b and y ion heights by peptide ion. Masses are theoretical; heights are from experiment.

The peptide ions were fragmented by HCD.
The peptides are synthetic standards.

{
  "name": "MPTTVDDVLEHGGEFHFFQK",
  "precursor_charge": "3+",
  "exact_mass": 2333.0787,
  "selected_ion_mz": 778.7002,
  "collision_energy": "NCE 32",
  "ms2": [[147.113, 20.7, "y1"], [229.101, 30.1, "b2"], [275.171, 25.6, "y2"], [330.148, 39.0, "b3"], [422.240, 70.6, "y3"], [548.764, 9.8, "y9++"], [569.308, 53.6, "y4"], [617.294, 49.3, "y10++"], [645.291, 7.7, "b6"], [648.300, 8.5, "b12++"], [681.815, 11.9, "y11++"], [706.367, 29.5, "y5"], [738.357, 18.2, "y12++"], [760.318, 19.5, "b7"], [787.891, 28.6, "y13++"], [814.867, 7.7, "b15++"], [845.405, 30.2, "y14++"], [853.436, 20.9, "y6"], [859.387, 10.2, "b8"], [883.396, 4.8, "b16++"], [902.918, 70.8, "y15++"], [952.452, 55.6, "y16++"], [982.478, 7.2, "y7"], [1002.976, 80.3, "y17++"], [1039.500, 32.4, "y8"], [1053.500, 99.8, "y18++"], [1096.521, 100.0, "y9"], [1101.513, 6.4, "b10"], [1102.026, 47.3, "y19++"], [1233.580, 69.2, "y10"], [1362.623, 23.8, "y11"], [1475.707, 17.7, "y12"], [1689.802, 6.2, "y14"], [1804.829, 5.3, "y15"]]
}

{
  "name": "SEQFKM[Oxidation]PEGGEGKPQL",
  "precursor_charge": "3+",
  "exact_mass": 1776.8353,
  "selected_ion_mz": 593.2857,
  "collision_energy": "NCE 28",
  "ms2": [[132.102, 4.4, "y1"], [217.082, 100.0, "b2"], [260.160, 3.9, "y2"], [345.140, 39.1, "b3"], [357.213, 70.0, "y3"], [384.173, 3.9, "b6++"], [485.308, 3.5, "y4"], [492.209, 19.0, "b4"], [506.259, 46.8, "y10++"], [542.330, 33.3, "y5"], [579.777, 14.2, "y11++"], [620.304, 13.1, "b5"], [643.824, 45.6, "y12++"], [671.372, 12.2, "y6"], [717.358, 61.6, "y13++"], [728.394, 24.3, "y7"], [767.339, 31.8, "b6"], [781.388, 36.2, "y14++"], [785.415, 95.6, "y8"], [845.909, 3.4, "y15++"], [914.458, 8.4, "y9"], [1011.511, 47.0, "y10"], [1158.546, 8.1, "y11"]]
}

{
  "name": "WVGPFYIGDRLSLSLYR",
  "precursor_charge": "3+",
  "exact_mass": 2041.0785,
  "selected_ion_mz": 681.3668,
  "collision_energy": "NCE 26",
  "ms2": [[175.119, 1.8, "y1"], [286.155, 11.5, "b2"], [343.176, 1.6, "b3"], [504.303, 0.9, "y8++"], [590.328, 4.3, "y10++"], [646.870, 3.4, "y11++"], [652.843, 2.2, "b11++"], [728.401, 3.9, "y12++"], [801.936, 2.4, "y13++"], [850.462, 16.0, "y14++"], [878.973, 100.0, "y15++"], [928.507, 13.7, "y16++"], [934.491, 0.8, "b16++"]]
}

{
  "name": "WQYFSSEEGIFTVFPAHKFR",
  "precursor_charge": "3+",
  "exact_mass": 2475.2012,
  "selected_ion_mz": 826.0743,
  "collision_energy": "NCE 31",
  "ms2": [[175.119, 56.7, "y1"], [315.145, 57.5, "b2"], [450.282, 7.5, "y3"], [451.753, 7.6, "y7++"], [587.341, 9.0, "y4"], [625.346, 10.0, "y10++"], [755.431, 100.0, "y6"], [902.500, 75.9, "y7"], [926.473, 12.3, "y16++"], [1000.007, 20.9, "y17++"], [1001.568, 37.2, "y8"], [1081.539, 31.5, "y18++"], [1102.616, 39.2, "y9"], [1249.684, 63.7, "y10"], [1419.790, 10.3, "y12"]]
}

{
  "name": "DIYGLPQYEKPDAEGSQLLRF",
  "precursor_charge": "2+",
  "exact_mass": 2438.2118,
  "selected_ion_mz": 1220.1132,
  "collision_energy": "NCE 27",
  "ms2": [[229.118, 7.0, "b2"], [449.203, 31.9, "b4"], [562.287, 13.5, "b5"], [820.468, 6.4, "y7"], [939.473, 100.0, "y16++"], [996.015, 14.4, "y17++"], [1020.547, 10.0, "y9"], [1024.526, 11.7, "y18++"], [1106.058, 18.0, "y19++"], [1137.574, 6.7, "b20++"], [1162.600, 19.2, "y20++"], [1232.627, 29.2, "y11"], [1360.722, 9.6, "y12"]]
}

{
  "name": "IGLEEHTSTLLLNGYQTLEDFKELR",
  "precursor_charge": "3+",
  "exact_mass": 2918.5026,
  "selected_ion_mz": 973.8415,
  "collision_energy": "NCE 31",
  "ms2": [[171.113, 10.0, "b2"], [175.119, 29.3, "y1"], [284.197, 10.0, "b3"], [288.203, 40.7, "y2"], [346.708, 7.1, "y5++"], [413.239, 7.9, "b4"], [417.246, 16.5, "y3"], [468.743, 6.6, "y7++"], [484.738, 7.7, "b9++"], [525.285, 6.7, "y8++"], [541.280, 18.8, "b10++"], [542.282, 8.3, "b5"], [545.341, 15.5, "y4"], [575.809, 18.4, "y9++"], [597.822, 14.0, "b11++"], [639.838, 8.8, "y10++"], [679.341, 23.2, "b6"], [692.409, 60.0, "y5"], [711.385, 6.1, "b13++"], [721.370, 11.0, "y11++"], [739.896, 29.2, "b14++"], [749.880, 13.6, "y12++"], [780.389, 16.8, "b7"], [806.902, 11.1, "y13++"], [807.436, 54.0, "y6"], [863.444, 14.6, "y14++"], [867.421, 9.2, "b8"], [919.986, 5.4, "y15++"], [936.479, 74.0, "y7"], [976.528, 5.9, "y16++"], [1049.563, 56.4, "y8"], [1070.568, 12.3, "y18++"], [1081.552, 58.6, "b10"], [1121.092, 7.1, "y19++"], [1150.610, 100.0, "y9"], [1189.621, 15.4, "y20++"], [1194.636, 72.2, "b11"], [1278.669, 58.9, "y10"], [1307.721, 27.2, "b12"], [1421.763, 12.7, "b13"], [1441.732, 12.3, "y11"], [1478.785, 13.1, "b14"], [1498.754, 27.4, "y12"], [1612.797, 21.4, "y13"], [1641.848, 10.2, "b15"]]
}

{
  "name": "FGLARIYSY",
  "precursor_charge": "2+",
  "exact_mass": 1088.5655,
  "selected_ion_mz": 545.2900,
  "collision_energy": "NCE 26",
  "ms2": [[182.081, 59.7, "y1"], [205.097, 33.8, "b2"], [269.113, 87.4, "y2"], [273.163, 4.0, "b5++"], [318.181, 14.1, "b3"], [329.705, 1.4, "b6++"], [389.218, 3.5, "b4"], [411.237, 4.5, "b7++"], [432.177, 9.1, "y3"], [443.245, 12.7, "y7++"], [454.753, 11.6, "b8++"], [471.756, 1.9, "y8++"], [658.404, 26.7, "b6"], [701.362, 18.8, "y5"], [772.399, 71.8, "y6"], [821.467, 100.0, "b7"], [885.483, 50.2, "y7"], [908.499, 63.4, "b8"], [942.504, 78.4, "y8"]]
}

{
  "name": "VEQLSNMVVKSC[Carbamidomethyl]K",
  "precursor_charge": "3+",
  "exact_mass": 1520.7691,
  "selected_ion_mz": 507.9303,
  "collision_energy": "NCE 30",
  "ms2": [[147.113, 18.2, "y1"], [229.118, 76.6, "b2"], [307.143, 13.6, "y2"], [311.173, 4.0, "y5++"], [357.177, 15.8, "b3"], [394.175, 44.8, "y3"], [426.228, 20.3, "y7++"], [483.249, 26.4, "y8++"], [522.270, 50.9, "y4"], [526.765, 100.0, "y9++"], [583.307, 82.8, "y10++"], [621.339, 65.6, "y5"], [647.336, 47.1, "y11++"], [711.858, 43.6, "y12++"], [720.407, 51.3, "y6"], [851.448, 24.9, "y7"], [965.491, 21.8, "y8"], [1052.523, 54.6, "y9"], [1165.607, 13.1, "y10"]]
}

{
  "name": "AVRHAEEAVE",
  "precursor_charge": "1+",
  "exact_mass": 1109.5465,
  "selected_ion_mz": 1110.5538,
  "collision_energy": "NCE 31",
  "ms2": [[327.214, 76.0, "b3"], [464.273, 17.0, "b4"], [535.310, 12.6, "b5"], [664.353, 60.8, "b6"], [784.347, 33.7, "y7"], [793.395, 100.0, "b7"], [864.432, 35.0, "b8"], [963.501, 75.4, "b9"]]
}

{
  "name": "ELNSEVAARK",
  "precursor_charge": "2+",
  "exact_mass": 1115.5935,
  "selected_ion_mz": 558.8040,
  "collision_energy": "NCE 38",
  "ms2": [[147.113, 3.8, "y1"], [243.134, 20.9, "b2"], [272.682, 1.8, "y5++"], [303.214, 7.3, "y2"], [337.203, 1.1, "y6++"], [357.177, 4.8, "b3"], [374.251, 18.5, "y3"], [380.719, 7.1, "y7++"], [437.741, 6.4, "y8++"], [444.209, 2.3, "b4"], [445.288, 76.2, "y4"], [494.283, 2.5, "y9++"], [544.357, 89.7, "y5"], [573.251, 1.4, "b5"], [673.399, 49.6, "y6"], [760.431, 81.0, "y7"], [874.474, 100.0, "y8"], [970.495, 2.5, "b9"], [987.558, 2.9, "y9"]]
}